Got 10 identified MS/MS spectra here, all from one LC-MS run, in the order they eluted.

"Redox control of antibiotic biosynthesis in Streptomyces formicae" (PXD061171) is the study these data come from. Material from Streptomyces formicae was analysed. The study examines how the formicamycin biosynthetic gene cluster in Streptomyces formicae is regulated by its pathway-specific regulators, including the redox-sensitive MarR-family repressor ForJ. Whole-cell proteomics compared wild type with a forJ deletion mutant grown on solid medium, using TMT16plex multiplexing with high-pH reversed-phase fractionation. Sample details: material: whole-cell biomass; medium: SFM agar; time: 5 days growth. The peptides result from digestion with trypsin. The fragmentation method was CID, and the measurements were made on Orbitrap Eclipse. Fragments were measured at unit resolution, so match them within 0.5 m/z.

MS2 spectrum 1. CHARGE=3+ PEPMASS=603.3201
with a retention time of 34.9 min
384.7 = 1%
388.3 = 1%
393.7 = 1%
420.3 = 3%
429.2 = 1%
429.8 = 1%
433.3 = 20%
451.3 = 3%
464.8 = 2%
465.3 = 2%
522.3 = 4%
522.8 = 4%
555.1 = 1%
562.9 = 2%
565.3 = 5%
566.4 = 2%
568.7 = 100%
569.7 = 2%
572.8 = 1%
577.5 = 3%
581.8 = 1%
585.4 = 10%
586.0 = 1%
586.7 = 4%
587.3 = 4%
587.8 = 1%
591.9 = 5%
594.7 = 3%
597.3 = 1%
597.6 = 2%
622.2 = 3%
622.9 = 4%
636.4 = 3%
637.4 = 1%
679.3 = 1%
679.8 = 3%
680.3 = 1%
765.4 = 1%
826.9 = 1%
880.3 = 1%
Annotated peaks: {"451.3": "y1 +K(tmtpro)", "565.3": "y2 +N", "636.4": "y3 +A", "420.3": "b1 +(tmtpro)-D", "464.8": "b7(2+)", "522.3": "b8(2+) +D", "586.7": "b9(2+) +E", "433.3": "y1-18", "566.4": "y2 isotope", "637.4": "y3 isotope"}
Candidate: (tmtpro)-DAGHTAADEANK(tmtpro) (prob. 90%)
Monoisotopic mass: 1806.9357 Da; Protein's organism: Streptomyces formicae; Neutral mass: 1806.938 Da

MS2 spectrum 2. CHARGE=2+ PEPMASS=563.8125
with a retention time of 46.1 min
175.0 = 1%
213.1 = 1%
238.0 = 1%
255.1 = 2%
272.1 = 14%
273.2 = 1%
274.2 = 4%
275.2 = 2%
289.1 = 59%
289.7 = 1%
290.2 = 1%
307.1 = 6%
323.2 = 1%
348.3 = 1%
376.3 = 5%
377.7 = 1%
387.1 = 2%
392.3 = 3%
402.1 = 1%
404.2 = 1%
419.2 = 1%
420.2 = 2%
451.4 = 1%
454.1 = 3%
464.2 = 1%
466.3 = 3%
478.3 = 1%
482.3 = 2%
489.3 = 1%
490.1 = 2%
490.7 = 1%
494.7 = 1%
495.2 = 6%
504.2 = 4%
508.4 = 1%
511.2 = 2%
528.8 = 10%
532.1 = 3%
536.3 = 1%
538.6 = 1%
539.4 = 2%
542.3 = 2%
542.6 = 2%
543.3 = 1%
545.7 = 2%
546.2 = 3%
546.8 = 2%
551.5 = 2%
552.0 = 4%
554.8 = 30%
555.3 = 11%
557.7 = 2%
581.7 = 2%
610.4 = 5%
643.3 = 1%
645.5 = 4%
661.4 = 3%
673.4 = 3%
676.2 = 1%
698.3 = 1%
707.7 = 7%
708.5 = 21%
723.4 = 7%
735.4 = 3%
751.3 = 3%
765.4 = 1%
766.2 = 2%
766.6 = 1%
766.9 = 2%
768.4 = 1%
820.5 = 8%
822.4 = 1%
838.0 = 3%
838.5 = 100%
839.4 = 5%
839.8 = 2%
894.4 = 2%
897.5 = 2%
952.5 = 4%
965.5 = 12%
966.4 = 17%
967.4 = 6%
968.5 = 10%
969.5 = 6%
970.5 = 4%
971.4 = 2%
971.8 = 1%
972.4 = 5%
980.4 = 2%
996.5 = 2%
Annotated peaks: {"289.1": "y2 +NR", "751.3": "y6", "376.3": "b1 +(tmtpro)-A", "539.4": "b2 +Y", "610.4": "b3 +A", "723.4": "b4 +I", "838.5": "b5 +D", "952.5": "b6 +N", "272.1": "y2-17", "820.5": "b5-18", "554.8": "parent-18(2+)", "839.4": "b5 isotope"}
Candidate: (tmtpro)-AYAIDNR (prob. 99%)
Monoisotopic mass: 1125.6103 Da; Protein's organism: Streptomyces formicae; Neutral mass: 1125.610 Da

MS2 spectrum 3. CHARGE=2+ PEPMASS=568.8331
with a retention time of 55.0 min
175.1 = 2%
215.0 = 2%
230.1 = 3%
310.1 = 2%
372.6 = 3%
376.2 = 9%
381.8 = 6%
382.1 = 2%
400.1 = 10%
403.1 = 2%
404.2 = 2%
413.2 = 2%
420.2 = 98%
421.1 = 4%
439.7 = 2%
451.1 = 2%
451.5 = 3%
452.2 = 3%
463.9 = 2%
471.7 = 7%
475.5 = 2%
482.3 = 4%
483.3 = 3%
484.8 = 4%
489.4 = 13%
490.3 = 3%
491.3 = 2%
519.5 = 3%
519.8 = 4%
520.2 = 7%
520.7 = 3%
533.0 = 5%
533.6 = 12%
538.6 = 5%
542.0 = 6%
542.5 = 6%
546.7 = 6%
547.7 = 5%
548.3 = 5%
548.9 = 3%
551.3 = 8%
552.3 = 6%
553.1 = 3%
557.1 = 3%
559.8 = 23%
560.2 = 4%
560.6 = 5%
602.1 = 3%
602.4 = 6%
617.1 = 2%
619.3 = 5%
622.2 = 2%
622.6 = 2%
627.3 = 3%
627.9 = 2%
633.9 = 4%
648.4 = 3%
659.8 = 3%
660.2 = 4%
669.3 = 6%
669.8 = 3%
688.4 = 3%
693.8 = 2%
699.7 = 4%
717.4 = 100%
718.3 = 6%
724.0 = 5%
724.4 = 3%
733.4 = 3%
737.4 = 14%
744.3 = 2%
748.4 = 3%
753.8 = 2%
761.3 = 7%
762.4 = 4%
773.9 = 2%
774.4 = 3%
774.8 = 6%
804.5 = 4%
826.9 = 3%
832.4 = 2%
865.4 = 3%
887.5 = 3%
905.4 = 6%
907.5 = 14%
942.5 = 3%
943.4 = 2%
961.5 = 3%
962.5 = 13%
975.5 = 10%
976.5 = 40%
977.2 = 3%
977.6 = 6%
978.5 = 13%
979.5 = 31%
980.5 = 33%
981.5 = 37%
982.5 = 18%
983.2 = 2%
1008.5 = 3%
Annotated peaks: {"175.1": "y1 +R", "420.2": "y4 +STG", "648.4": "y6 +LD", "761.3": "y7 +L", "376.2": "b1 +(tmtpro)-A", "489.4": "b2 +L", "602.4": "b3 +L", "717.4": "b4 +D", "804.5": "b5 +S", "905.4": "b6 +T", "962.5": "b7 +G", "403.1": "y4-17", "744.3": "y7-17", "887.5": "b6-18", "559.8": "parent-18(2+)", "421.1": "y4 isotope", "490.3": "b2 isotope", "718.3": "b4 isotope", "762.4": "y7 isotope"}
Candidate: (tmtpro)-ALLDSTGR (prob. 99%)
Monoisotopic mass: 1135.6522 Da; Protein's organism: Streptomyces formicae; Neutral mass: 1135.652 Da

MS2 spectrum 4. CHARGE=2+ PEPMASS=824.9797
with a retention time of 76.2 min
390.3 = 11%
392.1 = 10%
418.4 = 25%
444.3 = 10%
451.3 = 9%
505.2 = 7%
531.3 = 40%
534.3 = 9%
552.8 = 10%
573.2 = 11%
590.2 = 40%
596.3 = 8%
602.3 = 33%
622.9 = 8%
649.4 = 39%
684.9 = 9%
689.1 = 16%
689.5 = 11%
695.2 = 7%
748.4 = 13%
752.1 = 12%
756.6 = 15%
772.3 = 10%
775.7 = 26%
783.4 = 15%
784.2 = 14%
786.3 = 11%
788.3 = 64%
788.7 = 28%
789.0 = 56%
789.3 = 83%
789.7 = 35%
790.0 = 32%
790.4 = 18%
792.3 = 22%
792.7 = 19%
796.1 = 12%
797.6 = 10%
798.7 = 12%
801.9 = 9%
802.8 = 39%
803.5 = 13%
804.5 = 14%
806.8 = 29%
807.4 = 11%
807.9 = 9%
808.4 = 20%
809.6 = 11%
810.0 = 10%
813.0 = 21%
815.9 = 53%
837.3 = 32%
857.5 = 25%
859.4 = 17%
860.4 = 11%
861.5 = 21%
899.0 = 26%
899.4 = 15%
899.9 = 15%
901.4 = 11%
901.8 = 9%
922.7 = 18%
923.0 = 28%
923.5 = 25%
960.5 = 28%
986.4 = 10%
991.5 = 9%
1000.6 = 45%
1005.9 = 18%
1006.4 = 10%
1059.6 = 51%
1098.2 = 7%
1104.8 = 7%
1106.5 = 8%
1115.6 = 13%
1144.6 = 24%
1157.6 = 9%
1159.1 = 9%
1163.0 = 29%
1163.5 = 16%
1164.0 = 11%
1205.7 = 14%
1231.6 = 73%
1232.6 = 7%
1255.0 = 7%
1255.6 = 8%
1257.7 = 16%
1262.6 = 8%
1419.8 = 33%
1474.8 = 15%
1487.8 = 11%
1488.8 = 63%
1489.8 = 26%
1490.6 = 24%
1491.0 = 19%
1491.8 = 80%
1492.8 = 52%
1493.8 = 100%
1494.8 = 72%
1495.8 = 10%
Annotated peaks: {"444.3": "y4", "786.3": "y7 +QLT", "857.5": "y8 +A", "986.4": "y9 +E", "1144.6": "y11 +GT", "1231.6": "y12 +S", "418.4": "b1 +(tmtpro)-L", "505.2": "b2 +S", "792.3": "b5 +GTE", "991.5": "b7 +AQ", "1104.8": "b8 +L", "1205.7": "b9 +T", "1262.6": "b10 +G", "1474.8": "b12 +LV", "390.3": "a1", "534.3": "a3", "815.9": "parent-18(2+)", "1232.6": "y12 isotope"}
Candidate: (tmtpro)-LSGTEAQLTGLVR (prob. 90%)
Monoisotopic mass: 1647.9480 Da; Protein's organism: Streptomyces formicae; Neutral mass: 1647.945 Da

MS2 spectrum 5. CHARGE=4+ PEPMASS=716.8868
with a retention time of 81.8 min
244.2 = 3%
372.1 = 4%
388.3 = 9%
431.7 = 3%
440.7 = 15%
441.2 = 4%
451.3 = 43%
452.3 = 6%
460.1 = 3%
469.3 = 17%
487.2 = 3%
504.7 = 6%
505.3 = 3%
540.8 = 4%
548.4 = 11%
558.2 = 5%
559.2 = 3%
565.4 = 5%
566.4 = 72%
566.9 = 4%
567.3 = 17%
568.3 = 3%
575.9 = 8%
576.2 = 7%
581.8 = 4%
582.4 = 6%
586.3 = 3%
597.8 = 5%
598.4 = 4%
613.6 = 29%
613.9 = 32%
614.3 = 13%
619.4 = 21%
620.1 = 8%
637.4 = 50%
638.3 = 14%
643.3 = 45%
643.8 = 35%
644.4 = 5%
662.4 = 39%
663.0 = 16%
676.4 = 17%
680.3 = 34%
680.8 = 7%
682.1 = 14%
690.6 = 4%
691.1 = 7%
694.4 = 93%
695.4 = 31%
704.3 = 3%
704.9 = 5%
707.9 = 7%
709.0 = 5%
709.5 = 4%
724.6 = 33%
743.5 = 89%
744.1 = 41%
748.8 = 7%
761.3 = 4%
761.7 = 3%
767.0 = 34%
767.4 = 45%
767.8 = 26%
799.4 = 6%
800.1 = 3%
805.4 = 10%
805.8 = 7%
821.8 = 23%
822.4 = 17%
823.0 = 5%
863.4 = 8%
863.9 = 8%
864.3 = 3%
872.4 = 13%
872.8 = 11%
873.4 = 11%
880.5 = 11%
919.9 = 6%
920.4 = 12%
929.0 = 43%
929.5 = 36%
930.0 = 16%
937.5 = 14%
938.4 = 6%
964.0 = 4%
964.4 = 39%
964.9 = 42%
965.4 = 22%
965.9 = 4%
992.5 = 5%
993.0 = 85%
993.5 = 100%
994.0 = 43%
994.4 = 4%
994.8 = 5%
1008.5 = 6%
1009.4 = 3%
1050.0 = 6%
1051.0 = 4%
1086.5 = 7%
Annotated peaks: {"451.3": "y1 +K(tmtpro)", "566.4": "y2 +D", "637.4": "y3 +A", "694.4": "y4 +G", "880.5": "y5 +W", "440.7": "y5(2+)", "937.5": "y6 +G", "469.3": "y6(2+)", "1008.5": "y7 +A", "662.4": "b6(2+)", "821.8": "b9(2+) +GDF", "872.4": "b10(2+) +T", "929.0": "b11(2+) +I", "964.9": "b12(2+) +A", "993.5": "b13(2+) +G", "548.4": "y2-18", "619.4": "y3-18", "676.4": "y4-18 or y10-18(2+)", "452.3": "y1 isotope", "638.3": "y3 isotope", "695.4": "y4 isotope", "938.4": "y6 isotope", "1009.4": "y7 isotope"}
Candidate: (tmtpro)-DDK(tmtpro)LNEGDFTIAGWGADK(tmtpro) (prob. 99%)
Monoisotopic mass: 2863.5174 Da; Protein's organism: Streptomyces formicae; Neutral mass: 2863.518 Da

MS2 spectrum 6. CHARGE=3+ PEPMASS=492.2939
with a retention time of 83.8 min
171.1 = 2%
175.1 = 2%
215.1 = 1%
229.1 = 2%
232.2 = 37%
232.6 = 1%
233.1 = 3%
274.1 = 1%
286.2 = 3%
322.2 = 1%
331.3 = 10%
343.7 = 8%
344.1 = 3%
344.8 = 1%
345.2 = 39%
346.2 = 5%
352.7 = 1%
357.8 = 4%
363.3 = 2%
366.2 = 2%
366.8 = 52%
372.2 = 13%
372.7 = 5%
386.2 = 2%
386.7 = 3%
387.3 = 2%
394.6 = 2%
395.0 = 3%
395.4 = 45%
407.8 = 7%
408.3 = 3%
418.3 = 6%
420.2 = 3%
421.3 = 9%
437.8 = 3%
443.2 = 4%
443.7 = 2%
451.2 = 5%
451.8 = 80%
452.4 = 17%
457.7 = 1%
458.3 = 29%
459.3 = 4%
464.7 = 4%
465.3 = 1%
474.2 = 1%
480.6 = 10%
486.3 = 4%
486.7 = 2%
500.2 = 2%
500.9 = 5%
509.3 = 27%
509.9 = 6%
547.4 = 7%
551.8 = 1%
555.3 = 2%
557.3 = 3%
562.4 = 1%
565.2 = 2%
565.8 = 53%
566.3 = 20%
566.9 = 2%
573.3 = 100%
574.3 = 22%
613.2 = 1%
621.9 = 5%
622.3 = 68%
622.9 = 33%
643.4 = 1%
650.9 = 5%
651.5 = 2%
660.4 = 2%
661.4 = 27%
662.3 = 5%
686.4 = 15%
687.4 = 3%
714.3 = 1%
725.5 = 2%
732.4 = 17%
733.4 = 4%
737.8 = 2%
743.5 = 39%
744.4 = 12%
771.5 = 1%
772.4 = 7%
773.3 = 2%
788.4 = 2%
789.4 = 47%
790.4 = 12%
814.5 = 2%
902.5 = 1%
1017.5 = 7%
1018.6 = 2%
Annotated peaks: {"175.1": "y1 +R", "232.2": "y2 +G", "345.2": "y3 +L", "458.3": "y4 +L", "573.3": "y5 +D", "686.4": "y6 +L", "343.7": "y6(2+)", "743.5": "y7 +G", "372.2": "y7(2+)", "407.8": "y8(2+) +A", "464.7": "y9(2+) +N", "418.3": "b1 +(tmtpro)-L", "547.4": "b2 +E", "661.4": "b3 +N", "331.3": "b3(2+)", "732.4": "b4 +A", "366.8": "b4(2+)", "789.4": "b5 +G", "395.4": "b5(2+)", "451.8": "b6(2+) +L", "1017.5": "b7 +D", "509.3": "b7(2+)", "565.8": "b8(2+) +L", "622.3": "b9(2+) +L", "650.9": "b10(2+) +G", "555.3": "y5-18", "725.5": "y7-18", "772.4": "b5-17", "459.3": "y4 isotope", "574.3": "y5 isotope", "662.3": "b3 isotope", "687.4": "y6 isotope", "733.4": "b4 isotope", "744.4": "y7 isotope", "773.3": "b5-17 isotope", "790.4": "b5 isotope", "1018.6": "b7 isotope"}
Candidate: (tmtpro)-LENAGLDLLGR (prob. 90%)
Monoisotopic mass: 1473.8476 Da; Neutral mass: 1473.860 Da

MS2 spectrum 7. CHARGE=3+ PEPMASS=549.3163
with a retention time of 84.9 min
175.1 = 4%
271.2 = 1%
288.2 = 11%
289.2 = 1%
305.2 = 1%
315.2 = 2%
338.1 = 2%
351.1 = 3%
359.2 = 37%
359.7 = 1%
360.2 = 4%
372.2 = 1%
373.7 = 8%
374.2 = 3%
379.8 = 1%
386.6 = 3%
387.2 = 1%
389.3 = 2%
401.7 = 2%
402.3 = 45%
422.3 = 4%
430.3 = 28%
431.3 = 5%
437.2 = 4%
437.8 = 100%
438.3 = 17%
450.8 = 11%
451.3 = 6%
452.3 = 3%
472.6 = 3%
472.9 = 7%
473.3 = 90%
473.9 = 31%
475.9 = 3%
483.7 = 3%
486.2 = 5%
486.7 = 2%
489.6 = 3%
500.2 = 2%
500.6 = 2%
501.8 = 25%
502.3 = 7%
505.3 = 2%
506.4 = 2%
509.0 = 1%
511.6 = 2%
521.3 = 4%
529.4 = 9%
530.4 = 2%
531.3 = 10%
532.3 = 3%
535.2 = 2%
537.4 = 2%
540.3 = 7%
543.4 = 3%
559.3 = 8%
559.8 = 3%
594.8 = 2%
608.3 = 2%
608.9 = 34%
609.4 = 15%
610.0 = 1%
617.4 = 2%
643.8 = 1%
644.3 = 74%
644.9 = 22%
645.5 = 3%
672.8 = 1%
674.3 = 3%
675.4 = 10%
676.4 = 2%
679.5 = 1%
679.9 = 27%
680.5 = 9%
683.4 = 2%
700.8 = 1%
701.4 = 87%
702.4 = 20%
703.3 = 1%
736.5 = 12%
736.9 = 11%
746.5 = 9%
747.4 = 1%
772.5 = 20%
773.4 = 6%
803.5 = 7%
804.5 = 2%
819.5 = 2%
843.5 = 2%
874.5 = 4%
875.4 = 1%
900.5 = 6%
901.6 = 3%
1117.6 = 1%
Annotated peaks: {"175.1": "y1 +R", "288.2": "y2 +L", "359.2": "y3 +A", "430.3": "y4 +A", "529.4": "y5 +V", "701.4": "y7 +GD", "351.1": "y7(2+)", "772.5": "y8 +A", "843.5": "y9 +A", "422.3": "y9(2+)", "900.5": "y10 +G", "450.8": "y10(2+)", "675.4": "b3 +(tmtpro)-ALW", "746.5": "b4 +A", "803.5": "b5 +G", "402.3": "b5(2+)", "874.5": "b6 +A", "437.8": "b6(2+)", "473.3": "b7(2+) +A", "501.8": "b8(2+) +G", "1117.6": "b9 +D", "559.3": "b9(2+)", "608.9": "b10(2+) +V", "679.9": "b12(2+) +AA", "736.5": "b13(2+) +L", "644.3": "y6 or b11(2+)", "431.3": "y4 isotope", "530.4": "y5 isotope", "676.4": "b3 isotope", "702.4": "y7 isotope", "747.4": "b4 isotope", "773.4": "y8 isotope", "804.5": "b5 isotope", "875.4": "b6 isotope", "901.6": "y10 isotope"}
Candidate: (tmtpro)-ALWAGAAGDVAALR (prob. 99%)
Monoisotopic mass: 1644.9272 Da; Protein's organism: Streptomyces formicae; Neutral mass: 1644.927 Da

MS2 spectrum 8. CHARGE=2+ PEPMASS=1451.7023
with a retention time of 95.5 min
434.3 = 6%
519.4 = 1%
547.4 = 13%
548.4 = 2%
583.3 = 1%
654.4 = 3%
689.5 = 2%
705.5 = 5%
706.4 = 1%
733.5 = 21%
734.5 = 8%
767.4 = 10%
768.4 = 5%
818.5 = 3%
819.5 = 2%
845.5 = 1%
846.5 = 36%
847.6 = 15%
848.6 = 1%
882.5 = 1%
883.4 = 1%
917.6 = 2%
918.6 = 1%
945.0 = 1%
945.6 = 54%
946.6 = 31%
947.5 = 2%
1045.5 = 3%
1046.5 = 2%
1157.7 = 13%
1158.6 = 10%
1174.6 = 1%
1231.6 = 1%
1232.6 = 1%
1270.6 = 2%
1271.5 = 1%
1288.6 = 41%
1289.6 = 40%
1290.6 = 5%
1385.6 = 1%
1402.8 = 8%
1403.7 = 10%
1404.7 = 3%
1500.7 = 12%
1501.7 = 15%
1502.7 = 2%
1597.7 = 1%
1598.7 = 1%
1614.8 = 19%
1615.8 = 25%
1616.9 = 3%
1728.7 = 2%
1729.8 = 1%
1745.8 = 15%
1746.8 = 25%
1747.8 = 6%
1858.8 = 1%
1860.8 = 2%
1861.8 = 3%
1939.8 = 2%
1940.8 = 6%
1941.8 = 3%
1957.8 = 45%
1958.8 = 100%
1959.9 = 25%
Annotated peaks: {"583.3": "y5", "654.4": "y6 +A", "767.4": "y7 +I", "882.5": "y8 +D", "1045.5": "y9 +Y", "1174.6": "y10 +E", "1288.6": "y12 +GG", "1403.7": "y13 +D", "1500.7": "y14 +P", "1745.8": "y16 +MN", "1860.8": "y17 +D", "1957.8": "y18 +P", "434.3": "b1 +(tmtpro)-E", "547.4": "b2 +I", "733.5": "b3 +W", "846.5": "b4 +I", "945.6": "b5 +V", "1157.7": "b7 +PD", "1402.8": "b9 +MN", "1939.8": "y18-18", "1940.8": "y18-17", "519.4": "a2", "705.5": "a3", "818.5": "a4", "1614.8": "b11 or y15", "548.4": "b2 isotope", "734.5": "b3 isotope", "768.4": "y7 isotope", "847.6": "b4 isotope", "946.6": "b5 isotope", "1046.5": "y9 isotope", "1158.6": "b7 isotope", "1289.6": "y12 isotope", "1404.7": "y13 isotope", "1941.8": "y18-17 isotope"}
Candidate: (tmtpro)-EIWIVPDMNPDGGEYDIATGSYR (prob. 99%)
Monoisotopic mass: 2901.3816 Da; Protein's organism: Streptomyces formicae; Neutral mass: 2901.390 Da

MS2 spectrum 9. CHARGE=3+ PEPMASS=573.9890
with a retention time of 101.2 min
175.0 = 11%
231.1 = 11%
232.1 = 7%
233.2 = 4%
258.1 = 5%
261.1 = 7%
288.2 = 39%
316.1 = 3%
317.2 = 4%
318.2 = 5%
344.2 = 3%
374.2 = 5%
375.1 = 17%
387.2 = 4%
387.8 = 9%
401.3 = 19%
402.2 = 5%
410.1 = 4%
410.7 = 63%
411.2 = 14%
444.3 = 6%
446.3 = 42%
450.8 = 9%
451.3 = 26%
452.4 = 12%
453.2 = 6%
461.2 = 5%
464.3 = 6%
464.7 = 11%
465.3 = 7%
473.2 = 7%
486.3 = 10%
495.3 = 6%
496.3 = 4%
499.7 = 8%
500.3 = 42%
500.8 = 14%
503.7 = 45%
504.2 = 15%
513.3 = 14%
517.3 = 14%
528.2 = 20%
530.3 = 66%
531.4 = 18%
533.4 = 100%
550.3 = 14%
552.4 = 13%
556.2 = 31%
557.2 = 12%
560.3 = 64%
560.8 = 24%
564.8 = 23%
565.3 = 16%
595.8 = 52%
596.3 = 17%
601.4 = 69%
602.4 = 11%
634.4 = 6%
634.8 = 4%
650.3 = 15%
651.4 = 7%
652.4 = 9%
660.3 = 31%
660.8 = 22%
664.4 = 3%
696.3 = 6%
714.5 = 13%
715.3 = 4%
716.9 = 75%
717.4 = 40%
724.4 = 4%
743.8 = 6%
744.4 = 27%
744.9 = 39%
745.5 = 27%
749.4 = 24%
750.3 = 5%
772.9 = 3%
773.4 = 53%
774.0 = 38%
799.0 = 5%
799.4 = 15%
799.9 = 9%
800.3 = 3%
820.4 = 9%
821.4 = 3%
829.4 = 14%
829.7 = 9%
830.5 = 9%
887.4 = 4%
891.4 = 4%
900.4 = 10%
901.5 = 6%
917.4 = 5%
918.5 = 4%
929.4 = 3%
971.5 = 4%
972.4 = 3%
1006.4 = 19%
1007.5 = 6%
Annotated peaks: {"175.0": "y1 +R", "288.2": "y2 +L", "401.3": "y3 +L", "530.3": "y4 +E", "601.4": "y5 +A", "714.5": "y6 +L", "829.4": "y7 +D", "900.4": "y8 +A", "450.8": "y8(2+)", "971.5": "y9 +A", "486.3": "y9(2+)", "650.3": "b3 +(tmtpro)-ETD", "749.4": "b4 +V", "820.4": "b5 +A", "891.4": "b6 +A", "446.3": "b6(2+)", "1006.4": "b7 +D", "503.7": "b7(2+)", "560.3": "b8(2+) +L", "595.8": "b9(2+) +A", "660.3": "b10(2+) +E", "716.9": "b11(2+) +L", "773.4": "b12(2+) +L", "513.3": "y4-17", "517.3": "b2-18", "402.2": "y3 isotope", "531.4": "y4 isotope", "602.4": "y5 isotope", "715.3": "y6 isotope", "750.3": "b4 isotope", "821.4": "b5 isotope", "901.5": "y8 isotope", "972.4": "y9 isotope", "1007.5": "b7 isotope"}
Candidate: (tmtpro)-ETDVAADLAELLR (prob. 99%)
Monoisotopic mass: 1718.9375 Da; Protein's organism: Streptomyces formicae; Neutral mass: 1718.945 Da

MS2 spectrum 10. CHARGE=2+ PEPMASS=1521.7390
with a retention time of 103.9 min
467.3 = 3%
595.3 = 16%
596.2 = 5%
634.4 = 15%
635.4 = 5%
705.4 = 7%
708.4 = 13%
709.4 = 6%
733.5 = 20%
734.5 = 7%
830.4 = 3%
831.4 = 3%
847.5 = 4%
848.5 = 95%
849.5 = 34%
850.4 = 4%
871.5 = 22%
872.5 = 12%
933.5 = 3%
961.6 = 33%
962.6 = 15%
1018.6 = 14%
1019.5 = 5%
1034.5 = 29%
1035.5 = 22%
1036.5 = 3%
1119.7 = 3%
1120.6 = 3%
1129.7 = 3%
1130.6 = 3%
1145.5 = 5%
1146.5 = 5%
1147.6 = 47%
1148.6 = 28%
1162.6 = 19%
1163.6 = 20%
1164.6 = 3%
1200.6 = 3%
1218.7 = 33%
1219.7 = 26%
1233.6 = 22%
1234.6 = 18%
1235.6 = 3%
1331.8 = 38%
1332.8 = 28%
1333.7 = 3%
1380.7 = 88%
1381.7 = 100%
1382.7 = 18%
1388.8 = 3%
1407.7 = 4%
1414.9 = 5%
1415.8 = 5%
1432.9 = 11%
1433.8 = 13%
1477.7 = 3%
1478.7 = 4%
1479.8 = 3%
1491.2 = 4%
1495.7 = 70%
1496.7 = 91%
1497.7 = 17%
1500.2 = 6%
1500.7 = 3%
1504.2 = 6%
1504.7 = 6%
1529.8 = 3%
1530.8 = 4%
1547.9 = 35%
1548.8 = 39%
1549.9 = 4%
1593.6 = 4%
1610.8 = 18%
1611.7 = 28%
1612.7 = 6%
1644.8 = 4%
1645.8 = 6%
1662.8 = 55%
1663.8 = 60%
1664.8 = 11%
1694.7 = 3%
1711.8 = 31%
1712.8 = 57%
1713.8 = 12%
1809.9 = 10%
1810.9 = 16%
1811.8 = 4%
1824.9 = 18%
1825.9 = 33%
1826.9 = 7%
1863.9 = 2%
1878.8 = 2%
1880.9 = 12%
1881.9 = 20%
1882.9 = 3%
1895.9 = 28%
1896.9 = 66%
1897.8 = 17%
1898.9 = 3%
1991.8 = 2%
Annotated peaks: {"467.3": "y3 +YER", "595.3": "y5 +GA", "708.4": "y6 +L", "871.5": "y7 +Y", "1034.5": "y8 +Y", "1162.6": "y9 +Q", "1233.6": "y10 +A", "1380.7": "y11 +F", "1495.7": "y12 +D", "1610.8": "y13 +D", "1711.8": "y14 +T", "1824.9": "y15 +L", "1895.9": "y16 +A", "634.4": "b4", "733.5": "b5 +V", "848.5": "b6 +D", "961.6": "b7 +L", "1018.6": "b8 +G", "1147.6": "b9 +E", "1218.7": "b10 +A", "1331.8": "b11 +L", "1432.9": "b12 +T", "1547.9": "b13 +D", "1662.8": "b14 +D", "1809.9": "b15 +F", "1880.9": "b16 +A", "1145.5": "y9-17", "1477.7": "y12-18", "1478.7": "y12-17", "1593.6": "y13-17", "1694.7": "y14-17", "1878.8": "y16-17", "830.4": "b6-18", "831.4": "b6-17", "1129.7": "b9-18", "1200.6": "b10-18", "1414.9": "b12-18", "1415.8": "b12-17", "1529.8": "b13-18", "1530.8": "b13-17", "1644.8": "b14-18", "1645.8": "b14-17", "1863.9": "b16-17", "705.4": "a5", "933.5": "a7", "1119.7": "a9", "596.2": "y5 isotope", "635.4": "b4 isotope", "709.4": "y6 isotope", "734.5": "b5 isotope", "849.5": "b6 isotope", "872.5": "y7 isotope", "962.6": "b7 isotope", "1019.5": "b8 isotope", "1035.5": "y8 isotope", "1148.6": "b9 isotope", "1219.7": "b10 isotope", "1234.6": "y10 isotope", "1332.8": "b11 isotope", "1479.8": "y12-17 isotope", "1548.8": "b13 isotope", "1663.8": "b14 isotope"}
Candidate: (tmtpro)-TGGNVDLGEALTDDFAQYYLGAYER (prob. 99%)
Monoisotopic mass: 3041.4579 Da; Protein's organism: Streptomyces formicae; Neutral mass: 3041.463 Da